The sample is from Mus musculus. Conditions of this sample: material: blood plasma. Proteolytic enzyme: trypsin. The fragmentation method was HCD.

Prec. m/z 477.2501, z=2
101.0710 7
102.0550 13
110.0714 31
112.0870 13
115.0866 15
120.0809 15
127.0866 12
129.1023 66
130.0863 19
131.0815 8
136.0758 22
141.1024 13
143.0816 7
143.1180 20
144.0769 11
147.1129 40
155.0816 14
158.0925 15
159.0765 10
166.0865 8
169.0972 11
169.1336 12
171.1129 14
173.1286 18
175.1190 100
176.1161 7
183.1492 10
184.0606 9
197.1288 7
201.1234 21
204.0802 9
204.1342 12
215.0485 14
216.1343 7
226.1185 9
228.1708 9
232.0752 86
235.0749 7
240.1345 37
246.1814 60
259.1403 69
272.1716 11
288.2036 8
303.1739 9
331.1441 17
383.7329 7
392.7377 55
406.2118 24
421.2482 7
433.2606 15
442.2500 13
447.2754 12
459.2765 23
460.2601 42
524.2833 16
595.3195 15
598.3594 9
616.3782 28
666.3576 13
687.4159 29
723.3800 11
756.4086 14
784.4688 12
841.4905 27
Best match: unassigned